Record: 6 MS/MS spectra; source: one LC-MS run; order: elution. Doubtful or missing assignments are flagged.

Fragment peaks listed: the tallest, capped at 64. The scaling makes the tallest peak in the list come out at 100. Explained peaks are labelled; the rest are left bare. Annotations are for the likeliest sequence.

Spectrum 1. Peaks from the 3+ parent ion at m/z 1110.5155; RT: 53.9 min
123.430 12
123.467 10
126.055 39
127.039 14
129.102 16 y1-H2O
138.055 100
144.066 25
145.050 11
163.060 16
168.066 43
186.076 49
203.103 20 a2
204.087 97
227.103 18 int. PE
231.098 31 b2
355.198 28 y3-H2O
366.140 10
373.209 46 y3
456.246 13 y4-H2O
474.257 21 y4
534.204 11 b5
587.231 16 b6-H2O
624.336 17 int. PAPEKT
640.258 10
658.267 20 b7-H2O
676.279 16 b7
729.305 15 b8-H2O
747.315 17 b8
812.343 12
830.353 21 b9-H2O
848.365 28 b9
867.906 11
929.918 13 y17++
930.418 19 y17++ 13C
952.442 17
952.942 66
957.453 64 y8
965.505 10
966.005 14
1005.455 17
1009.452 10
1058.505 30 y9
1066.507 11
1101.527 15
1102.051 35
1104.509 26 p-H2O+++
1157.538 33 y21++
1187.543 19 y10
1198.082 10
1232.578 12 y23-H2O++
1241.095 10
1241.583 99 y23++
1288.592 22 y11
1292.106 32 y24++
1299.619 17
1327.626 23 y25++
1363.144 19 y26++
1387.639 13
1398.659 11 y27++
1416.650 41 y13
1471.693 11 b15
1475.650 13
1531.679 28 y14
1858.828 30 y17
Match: TESTDAAATPAPEKTPTEN[+0.9840]GATETPQEETPEK 0.99
Mods: deamidation on N19
Intensity explained: 55%
Neutral mass: 3328.525 Da
Residues the ladder does not order: T1-E2, S3-D5, P10-A11, P12-T15, P16-E18, G20-A21, P25-E28, P30-K32

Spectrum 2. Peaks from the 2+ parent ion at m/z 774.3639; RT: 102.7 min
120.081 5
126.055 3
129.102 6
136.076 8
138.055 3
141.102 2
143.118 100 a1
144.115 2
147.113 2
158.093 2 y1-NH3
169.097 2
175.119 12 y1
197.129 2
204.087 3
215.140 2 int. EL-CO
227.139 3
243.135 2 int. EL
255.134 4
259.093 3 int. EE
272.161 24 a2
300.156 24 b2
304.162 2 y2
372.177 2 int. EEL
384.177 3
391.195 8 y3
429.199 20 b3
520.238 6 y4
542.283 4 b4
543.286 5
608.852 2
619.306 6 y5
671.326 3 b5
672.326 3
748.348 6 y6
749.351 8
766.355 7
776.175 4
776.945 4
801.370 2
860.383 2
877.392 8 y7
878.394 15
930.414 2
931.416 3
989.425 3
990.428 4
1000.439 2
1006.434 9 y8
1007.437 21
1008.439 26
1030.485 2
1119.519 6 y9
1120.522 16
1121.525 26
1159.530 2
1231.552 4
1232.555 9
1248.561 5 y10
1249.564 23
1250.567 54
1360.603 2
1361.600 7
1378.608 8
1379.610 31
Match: [+57.0215]-IEELEEEVESER 0.70
Neutral mass: 1546.713 Da

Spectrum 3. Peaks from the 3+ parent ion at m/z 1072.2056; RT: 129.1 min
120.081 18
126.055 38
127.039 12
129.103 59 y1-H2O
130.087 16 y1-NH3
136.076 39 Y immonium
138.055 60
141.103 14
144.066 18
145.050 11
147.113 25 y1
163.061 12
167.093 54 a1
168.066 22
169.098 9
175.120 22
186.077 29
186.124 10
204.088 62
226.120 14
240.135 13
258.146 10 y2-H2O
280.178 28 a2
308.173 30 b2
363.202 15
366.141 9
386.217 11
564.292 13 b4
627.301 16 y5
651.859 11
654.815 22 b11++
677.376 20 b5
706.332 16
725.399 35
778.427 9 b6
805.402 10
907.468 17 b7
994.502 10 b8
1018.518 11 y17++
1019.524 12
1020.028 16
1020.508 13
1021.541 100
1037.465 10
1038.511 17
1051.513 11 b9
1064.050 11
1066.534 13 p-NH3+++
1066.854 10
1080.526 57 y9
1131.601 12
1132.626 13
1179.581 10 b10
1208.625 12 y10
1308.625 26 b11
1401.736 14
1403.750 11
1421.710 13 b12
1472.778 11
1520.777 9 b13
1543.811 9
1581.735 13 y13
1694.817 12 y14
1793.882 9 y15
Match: H[+57.0215]LQQLTESGQEIVLDEEKPQLDYSTEK 0.55 / [+57.0215]-HLQQLTESGQEIVLDEEKPQLDYSTEK 0.15
Neutral mass: 3213.595 Da

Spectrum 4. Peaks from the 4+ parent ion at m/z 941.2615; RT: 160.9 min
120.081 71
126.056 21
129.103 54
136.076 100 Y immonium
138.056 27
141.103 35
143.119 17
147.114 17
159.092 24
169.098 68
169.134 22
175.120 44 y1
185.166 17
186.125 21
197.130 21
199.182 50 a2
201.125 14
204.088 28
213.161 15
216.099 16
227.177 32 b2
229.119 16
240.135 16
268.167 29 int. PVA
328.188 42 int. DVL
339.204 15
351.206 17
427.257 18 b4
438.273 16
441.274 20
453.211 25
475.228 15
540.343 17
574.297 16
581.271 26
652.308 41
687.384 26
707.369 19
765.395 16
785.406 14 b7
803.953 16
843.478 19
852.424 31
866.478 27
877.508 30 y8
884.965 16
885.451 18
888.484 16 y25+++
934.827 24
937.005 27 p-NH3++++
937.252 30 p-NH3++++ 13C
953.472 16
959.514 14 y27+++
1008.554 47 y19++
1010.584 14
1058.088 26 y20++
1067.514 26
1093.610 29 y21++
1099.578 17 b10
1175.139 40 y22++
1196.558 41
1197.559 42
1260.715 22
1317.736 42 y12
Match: IIAETEQTNVSNIYAVGDVLEGKPELTPVAIH[+57.0215]AGR 0.35
Neutral mass: 3761.017 Da

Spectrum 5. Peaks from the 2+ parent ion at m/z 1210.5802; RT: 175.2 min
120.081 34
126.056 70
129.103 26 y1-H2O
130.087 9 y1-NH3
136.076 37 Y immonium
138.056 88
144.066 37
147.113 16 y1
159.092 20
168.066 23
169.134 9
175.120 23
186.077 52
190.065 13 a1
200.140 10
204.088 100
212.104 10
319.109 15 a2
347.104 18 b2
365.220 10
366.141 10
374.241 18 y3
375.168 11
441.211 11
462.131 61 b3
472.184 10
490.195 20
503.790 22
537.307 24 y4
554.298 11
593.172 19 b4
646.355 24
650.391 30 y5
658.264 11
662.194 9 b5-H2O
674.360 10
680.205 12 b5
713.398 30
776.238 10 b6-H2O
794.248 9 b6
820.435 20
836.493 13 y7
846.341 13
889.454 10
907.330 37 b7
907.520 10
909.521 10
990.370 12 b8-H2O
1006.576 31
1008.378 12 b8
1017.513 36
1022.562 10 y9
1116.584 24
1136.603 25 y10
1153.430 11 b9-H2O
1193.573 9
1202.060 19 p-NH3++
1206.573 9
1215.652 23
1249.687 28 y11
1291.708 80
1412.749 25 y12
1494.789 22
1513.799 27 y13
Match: [+57.0215]-C[+57.0215]EDMSNLTYLNDASVLYNLK 0.70
Neutral mass: 2419.146 Da

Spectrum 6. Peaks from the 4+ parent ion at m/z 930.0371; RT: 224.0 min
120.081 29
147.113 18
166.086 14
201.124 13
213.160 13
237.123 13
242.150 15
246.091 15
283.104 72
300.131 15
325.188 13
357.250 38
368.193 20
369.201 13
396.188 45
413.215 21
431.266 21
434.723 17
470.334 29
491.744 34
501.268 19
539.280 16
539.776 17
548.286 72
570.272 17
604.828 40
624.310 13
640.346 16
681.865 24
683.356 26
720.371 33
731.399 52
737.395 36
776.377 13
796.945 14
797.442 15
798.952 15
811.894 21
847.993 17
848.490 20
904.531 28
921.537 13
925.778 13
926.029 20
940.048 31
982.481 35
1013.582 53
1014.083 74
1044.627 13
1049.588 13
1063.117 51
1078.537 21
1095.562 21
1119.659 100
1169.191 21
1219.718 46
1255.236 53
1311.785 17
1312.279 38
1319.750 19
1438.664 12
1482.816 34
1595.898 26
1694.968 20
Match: unassigned
Neutral mass: 3716.119 Da

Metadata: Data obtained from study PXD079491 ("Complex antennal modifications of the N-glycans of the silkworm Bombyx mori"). The analysed material came from Bombyx mori. Recorded for this sample: extract: HILIC glycopeptide enrichment, trypsin in-solution digest. For digestion, trypsin was used. Acquisition details: instrument Q Exactive HF, fragmentation HCD.